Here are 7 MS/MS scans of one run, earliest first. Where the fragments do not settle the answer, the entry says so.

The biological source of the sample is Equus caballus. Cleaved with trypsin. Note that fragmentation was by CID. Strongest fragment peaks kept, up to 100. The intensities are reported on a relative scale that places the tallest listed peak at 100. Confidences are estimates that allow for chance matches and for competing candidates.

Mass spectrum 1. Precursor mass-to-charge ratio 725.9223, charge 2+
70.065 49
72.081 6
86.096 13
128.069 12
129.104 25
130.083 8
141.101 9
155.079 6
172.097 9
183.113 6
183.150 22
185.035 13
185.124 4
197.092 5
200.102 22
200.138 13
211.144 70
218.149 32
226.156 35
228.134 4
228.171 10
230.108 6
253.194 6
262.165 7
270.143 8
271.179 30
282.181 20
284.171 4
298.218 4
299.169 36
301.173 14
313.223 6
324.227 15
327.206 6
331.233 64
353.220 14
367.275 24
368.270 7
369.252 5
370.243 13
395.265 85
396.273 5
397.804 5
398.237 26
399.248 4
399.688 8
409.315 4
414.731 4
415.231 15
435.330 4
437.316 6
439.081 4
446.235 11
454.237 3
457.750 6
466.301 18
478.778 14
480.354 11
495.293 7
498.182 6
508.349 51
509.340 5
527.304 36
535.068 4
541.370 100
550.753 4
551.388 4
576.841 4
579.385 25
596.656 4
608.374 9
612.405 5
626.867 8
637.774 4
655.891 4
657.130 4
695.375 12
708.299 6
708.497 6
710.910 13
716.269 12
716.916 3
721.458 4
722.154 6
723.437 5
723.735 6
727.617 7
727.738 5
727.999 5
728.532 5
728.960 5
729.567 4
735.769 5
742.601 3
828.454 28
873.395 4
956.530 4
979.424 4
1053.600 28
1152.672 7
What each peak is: y4 = 446.24, y8 = 828.45, y8 2+ = 414.73, y9 2+ +K = 478.78, y10 +P = 1053.60, y10 2+ = 527.30, y11 +V = 1152.67, y11 2+ = 576.84, b3 +AGA = 200.10, b4 +V = 299.17, b5 +V = 398.24, b6 +P = 495.29, a5 = 370.24, p-H2O 2+ = 716.92, int(GAV) = 228.13, int(PTA) = 270.14, int(ALP) = 282.18, int(PKPTAL) = 608.37, immonium P = 70.07, immonium V = 72.08, immonium L/I = 86.10
Suggested sequence: AGAVVPKPTALPSSR
Probability: 0.90

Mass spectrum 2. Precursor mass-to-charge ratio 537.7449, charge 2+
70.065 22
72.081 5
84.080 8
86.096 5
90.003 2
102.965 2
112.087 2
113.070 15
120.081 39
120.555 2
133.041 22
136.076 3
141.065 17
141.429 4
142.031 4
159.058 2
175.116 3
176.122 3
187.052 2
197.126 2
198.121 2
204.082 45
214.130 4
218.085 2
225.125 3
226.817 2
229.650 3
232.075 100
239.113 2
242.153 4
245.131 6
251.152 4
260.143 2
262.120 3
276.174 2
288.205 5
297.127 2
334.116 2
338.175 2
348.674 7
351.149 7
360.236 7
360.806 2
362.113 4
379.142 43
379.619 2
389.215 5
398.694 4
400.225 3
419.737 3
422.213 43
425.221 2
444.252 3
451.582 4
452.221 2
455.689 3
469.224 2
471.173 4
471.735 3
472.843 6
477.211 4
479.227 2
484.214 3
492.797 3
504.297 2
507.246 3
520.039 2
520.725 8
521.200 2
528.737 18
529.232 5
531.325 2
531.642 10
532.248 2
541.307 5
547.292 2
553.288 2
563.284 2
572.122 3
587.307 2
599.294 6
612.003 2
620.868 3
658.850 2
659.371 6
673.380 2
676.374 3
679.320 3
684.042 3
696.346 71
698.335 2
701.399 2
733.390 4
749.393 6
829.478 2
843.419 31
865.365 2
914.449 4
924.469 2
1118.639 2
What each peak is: y1 +R = 175.12, y3 +NY = 452.22, y4 +F = 599.29, y5 +P = 696.35, y5 2+ = 348.67, y6 +F = 843.42, y6 2+ = 422.21, y7 +A = 914.45, b2 +C[Carbamidomethyl]A = 232.08, b3 +F = 379.14, y5-NH3 = 679.32, a1 = 133.04, a2 = 204.08, a3 = 351.15, p-H2O 2+ = 528.74, p-NH3 2+ = 529.23, int(FN) = 262.12, immonium P = 70.07, immonium R-NH3 = 112.09, immonium F = 120.08, immonium Y = 136.08
Suggested sequence: C[Carbamidomethyl]AFPFNYR
Probability: 0.99

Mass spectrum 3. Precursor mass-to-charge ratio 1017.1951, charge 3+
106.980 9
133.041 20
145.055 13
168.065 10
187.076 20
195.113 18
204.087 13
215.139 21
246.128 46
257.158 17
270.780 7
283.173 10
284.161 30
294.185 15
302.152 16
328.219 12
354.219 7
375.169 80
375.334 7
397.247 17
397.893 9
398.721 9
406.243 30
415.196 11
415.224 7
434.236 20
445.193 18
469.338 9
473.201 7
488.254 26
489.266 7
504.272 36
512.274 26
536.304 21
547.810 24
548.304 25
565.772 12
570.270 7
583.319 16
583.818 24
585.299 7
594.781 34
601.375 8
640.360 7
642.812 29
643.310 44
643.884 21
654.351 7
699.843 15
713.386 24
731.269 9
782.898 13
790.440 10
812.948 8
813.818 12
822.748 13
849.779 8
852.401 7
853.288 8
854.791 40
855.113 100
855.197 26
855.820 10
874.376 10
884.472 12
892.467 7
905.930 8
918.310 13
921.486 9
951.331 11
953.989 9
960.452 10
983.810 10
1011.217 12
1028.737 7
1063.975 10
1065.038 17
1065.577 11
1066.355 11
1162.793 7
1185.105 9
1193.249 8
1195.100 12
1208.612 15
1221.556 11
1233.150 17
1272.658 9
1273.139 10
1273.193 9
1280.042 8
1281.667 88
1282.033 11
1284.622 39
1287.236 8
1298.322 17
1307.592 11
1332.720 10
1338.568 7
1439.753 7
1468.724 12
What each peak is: y13 = 1284.62, y13 2+ = 642.81, y15 +AI = 1468.72, y23 2+ = 1065.04, y27 2+ = 1233.15, y28 2+ +P = 1281.67, b2 +TL = 215.14, b3 +C[Carbamidomethyl] = 375.17, b4 +L = 488.25, b5 +P = 585.30, b9 = 921.49, b15 = 1439.75, b25 2+ = 1195.10, y3-H2O = 257.16, y28-H2O 2+ = 1272.66, y28-NH3 2+ = 1273.14, int(PPPAA) = 434.24, immonium C(cam) = 133.04, y13 2+ 13C = 643.31
Suggested sequence: TLC[Carbamidomethyl]LPPPAAPPPAGVAAAIPNTSSHASLDGAK
Probability: 0.90

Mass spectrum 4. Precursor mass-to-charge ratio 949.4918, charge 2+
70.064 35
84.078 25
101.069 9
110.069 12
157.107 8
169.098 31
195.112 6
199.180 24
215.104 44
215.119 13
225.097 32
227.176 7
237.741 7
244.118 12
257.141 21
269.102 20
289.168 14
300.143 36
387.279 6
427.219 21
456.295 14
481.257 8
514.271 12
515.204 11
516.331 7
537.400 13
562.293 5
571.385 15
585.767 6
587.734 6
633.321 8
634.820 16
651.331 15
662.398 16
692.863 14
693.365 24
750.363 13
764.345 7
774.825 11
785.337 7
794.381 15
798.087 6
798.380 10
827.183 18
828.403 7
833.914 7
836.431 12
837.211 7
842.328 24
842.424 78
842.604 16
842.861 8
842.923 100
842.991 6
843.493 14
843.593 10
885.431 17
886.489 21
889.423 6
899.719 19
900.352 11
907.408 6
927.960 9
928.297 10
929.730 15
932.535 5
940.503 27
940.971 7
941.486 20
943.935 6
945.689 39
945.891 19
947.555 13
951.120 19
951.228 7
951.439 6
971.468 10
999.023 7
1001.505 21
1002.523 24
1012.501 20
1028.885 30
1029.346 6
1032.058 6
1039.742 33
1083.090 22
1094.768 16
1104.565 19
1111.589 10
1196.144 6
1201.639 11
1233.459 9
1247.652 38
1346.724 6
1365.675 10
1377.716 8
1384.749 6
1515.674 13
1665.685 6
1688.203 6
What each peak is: y3 +VIR = 387.28, y5 +FQ = 662.40, y7 +HS = 886.49, y8 +D = 1001.51, y10 +FV = 1247.65, y11 2+ +H = 692.86, y14 2+ +PAM = 842.42, b5 = 514.27, b6 +H = 651.33, b9 +FVD = 1012.50, y1-H2O = 157.11, y14-NH3 2+ = 833.91, b6-H2O = 633.32, p-H2O 2+ = 940.50, p-NH3 2+ = 940.97, immonium P = 70.06, immonium H = 110.07, y11 2+ 13C = 693.37, y14 2+ 13C = 842.92
Suggested sequence: TLPAMHFVDHSFQVIR
Probability: 0.90

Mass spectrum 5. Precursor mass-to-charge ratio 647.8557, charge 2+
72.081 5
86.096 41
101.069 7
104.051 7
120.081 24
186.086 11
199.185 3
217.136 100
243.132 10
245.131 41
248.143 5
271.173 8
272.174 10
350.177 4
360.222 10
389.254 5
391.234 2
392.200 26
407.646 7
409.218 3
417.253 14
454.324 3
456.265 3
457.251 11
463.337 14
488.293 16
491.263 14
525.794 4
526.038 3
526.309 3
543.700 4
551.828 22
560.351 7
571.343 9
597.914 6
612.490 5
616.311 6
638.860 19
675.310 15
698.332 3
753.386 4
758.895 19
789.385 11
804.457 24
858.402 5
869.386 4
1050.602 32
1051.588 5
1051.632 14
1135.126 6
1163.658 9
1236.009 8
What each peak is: y3 +TIR = 389.25, y8 = 804.46, y10 +FV = 1050.60, y10 2+ = 525.79, y11 +I = 1163.66, b2 +MI = 245.13, b3 +F = 392.20, b4 +V = 491.26, y2-NH3 = 271.17, a2 = 217.14, p-H2O 2+ = 638.86, immonium V = 72.08, immonium L/I = 86.10, immonium M = 104.05, immonium F = 120.08
Suggested sequence: MIFVGTSLGTIR
Probability: 0.75
Other candidates: something unlisted (0.25)

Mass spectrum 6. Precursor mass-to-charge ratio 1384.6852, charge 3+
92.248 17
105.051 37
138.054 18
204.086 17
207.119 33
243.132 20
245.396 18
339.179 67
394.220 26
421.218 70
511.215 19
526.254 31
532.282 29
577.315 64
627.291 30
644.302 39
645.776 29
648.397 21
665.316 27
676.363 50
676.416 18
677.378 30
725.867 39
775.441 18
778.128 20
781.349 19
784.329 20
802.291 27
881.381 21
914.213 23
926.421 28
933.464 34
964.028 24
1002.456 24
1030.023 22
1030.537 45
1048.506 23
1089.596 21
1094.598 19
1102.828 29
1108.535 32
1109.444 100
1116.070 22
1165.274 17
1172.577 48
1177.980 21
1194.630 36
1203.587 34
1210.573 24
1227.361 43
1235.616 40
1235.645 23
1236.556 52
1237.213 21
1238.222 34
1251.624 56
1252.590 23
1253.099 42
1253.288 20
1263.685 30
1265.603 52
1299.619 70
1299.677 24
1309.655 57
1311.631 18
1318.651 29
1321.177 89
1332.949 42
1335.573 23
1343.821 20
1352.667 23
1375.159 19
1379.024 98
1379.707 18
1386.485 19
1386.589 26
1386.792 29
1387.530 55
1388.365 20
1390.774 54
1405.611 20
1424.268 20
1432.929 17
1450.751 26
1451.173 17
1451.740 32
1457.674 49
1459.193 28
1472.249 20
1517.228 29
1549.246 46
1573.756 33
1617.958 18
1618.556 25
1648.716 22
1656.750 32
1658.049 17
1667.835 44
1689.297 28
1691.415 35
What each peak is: y10 = 1108.54, y13 +AVT = 1379.71, y14 +A = 1450.75, y14 2+ = 725.87, y18 2+ = 933.46, y22 2+ = 1172.58, y27 2+ = 1459.19, y31 2+ = 1689.30, b6 = 577.32, b8 +VV = 775.44, b12 = 1235.65, b19 2+ = 1030.02, b23 2+ = 1251.62, b28 2+ = 1472.25, p-NH3 3+ = 1379.02
Suggested sequence: AALPSHVVTMLDNFPTNLHPMSQLSAAVTALNSESNFAR
Probability: 0.90

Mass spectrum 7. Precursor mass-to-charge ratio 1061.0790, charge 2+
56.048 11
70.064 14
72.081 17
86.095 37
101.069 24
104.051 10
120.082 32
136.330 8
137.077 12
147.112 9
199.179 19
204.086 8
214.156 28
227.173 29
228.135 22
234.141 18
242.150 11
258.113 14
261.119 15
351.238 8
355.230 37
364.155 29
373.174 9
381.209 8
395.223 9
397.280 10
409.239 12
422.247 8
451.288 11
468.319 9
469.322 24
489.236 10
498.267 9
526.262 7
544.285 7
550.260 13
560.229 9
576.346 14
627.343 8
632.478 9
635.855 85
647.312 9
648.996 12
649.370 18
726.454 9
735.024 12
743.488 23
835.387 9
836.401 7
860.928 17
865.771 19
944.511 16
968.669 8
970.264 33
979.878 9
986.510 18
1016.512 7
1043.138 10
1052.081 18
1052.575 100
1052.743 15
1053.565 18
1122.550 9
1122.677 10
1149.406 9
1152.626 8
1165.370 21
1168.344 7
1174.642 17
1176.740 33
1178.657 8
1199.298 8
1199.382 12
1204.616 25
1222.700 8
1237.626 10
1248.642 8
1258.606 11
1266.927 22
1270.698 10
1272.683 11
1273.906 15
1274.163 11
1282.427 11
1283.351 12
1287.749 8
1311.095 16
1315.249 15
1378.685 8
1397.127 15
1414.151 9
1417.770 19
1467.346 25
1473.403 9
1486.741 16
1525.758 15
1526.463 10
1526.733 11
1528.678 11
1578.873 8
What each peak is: y1 +K = 147.11, y2 +S = 234.14, y3 +F = 381.21, y4 +Y = 544.29, y7 +SFG = 835.39, y11 = 1378.69, y12 +F = 1525.76, b2 +QL = 242.15, b3 +L = 355.23, b4 +I = 468.32, b6 +KF = 743.49, b15 2+ = 944.51, y4-H2O = 526.26, b4-NH3 = 451.29, b6-NH3 = 726.45, b9-NH3 = 1122.68, a1 = 101.07, a2 = 214.16, p-H2O 2+ = 1052.08, p-NH3 2+ = 1052.58, immonium P = 70.06, immonium L/I = 86.10, immonium F = 120.08
Suggested sequence: QLLIKFPWLFSFGYFSK
Probability: 0.99